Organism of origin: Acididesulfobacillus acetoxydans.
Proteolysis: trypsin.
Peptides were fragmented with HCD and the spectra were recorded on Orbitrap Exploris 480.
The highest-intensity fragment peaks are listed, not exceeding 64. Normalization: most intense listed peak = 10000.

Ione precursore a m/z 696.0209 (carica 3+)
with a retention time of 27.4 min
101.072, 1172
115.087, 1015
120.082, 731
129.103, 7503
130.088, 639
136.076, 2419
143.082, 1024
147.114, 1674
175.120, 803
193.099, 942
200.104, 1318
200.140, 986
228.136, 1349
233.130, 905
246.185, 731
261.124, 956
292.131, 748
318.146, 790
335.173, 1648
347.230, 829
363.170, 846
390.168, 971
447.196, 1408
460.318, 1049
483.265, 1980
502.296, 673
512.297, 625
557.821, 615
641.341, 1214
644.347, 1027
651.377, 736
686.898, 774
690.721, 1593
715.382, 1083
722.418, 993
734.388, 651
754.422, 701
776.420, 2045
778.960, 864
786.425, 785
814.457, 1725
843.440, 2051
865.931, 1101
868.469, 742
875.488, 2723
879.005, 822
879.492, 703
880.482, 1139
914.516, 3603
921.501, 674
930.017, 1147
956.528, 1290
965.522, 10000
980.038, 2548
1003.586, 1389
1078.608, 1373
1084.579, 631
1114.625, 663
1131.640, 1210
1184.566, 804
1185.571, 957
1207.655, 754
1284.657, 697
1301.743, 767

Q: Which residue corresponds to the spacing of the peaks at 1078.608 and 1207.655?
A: Gap of 129.047 observed, consistent with residue mass 129.043 for glutamate (E).

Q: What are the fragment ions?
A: y1 = 175.120, y4 = 512.297, y5 = 641.341, y6 = 754.422, y7 = 868.469, y8 = 965.522, y8²⁺ = 483.265, y9 = 1078.608, y10 = 1207.655, y12²⁺ = 734.388, b2 = 143.082, b3 = 200.104, b4 = 363.170, a2 = 115.087, a4 = 335.173, AGY internal = 292.131, GPY internal = 318.146, PYE internal = 390.168, Y immonium = 136.076

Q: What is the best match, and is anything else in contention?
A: AAGYAGAGPYEIPNIELHSR
Confidence in the match: 0.99
Probable co-eluting peptide: KMAEAIAAGIQKVNSDITVK [z=3] - y1 = 147.114, y2 = 246.185, y3 = 347.230, y4 = 460.318, b6 = 644.347, b7 = 715.382, y7 = 776.420, b8 = 786.425, b9 = 843.440, y8 = 875.488, b10 = 956.528, y9 = 1003.586, y10 = 1131.640, y12 = 1301.743